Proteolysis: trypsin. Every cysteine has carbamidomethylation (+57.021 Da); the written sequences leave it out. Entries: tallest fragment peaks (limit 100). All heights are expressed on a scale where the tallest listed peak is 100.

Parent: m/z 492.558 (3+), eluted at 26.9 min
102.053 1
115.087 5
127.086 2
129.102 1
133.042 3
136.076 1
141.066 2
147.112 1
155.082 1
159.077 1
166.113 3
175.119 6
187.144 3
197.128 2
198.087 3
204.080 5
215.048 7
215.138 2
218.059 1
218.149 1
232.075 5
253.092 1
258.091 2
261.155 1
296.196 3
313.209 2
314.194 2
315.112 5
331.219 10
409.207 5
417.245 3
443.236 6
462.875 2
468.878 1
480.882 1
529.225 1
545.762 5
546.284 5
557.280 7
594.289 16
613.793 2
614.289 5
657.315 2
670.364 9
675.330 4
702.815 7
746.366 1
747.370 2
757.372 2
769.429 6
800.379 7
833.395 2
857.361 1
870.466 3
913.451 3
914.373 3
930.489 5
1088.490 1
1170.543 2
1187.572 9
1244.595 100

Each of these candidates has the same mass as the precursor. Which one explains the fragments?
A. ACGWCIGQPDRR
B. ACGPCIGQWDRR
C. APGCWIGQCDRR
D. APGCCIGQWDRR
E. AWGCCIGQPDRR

Answer: B
b and y ions matched to peaks: 8 for A, 11 for B, 5 for C, 7 for D and 4 for E.

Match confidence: secure, 99%
Fragment matches: y1 (175.12), y2 (331.22), y2++ (166.11), y6++ (409.21), y7 (930.49), y8++ (545.76), y9 (1187.57), y9++ (594.29), y10 (1244.60), y11++ (702.82), y11+++ (468.88), b2 (232.08), y2-H2O (313.21), y2-NH3 (314.19), y6-NH3 (800.38), y9-NH3 (1170.54), y10-H2O++ (613.79), y10-NH3++ (614.29), a2 (204.08), internal-GP-CO (127.09), internal-GP (155.08), internal-CG (218.06), internal-PC (258.09), internal-CGP (315.11), C(cam) immonium (133.04)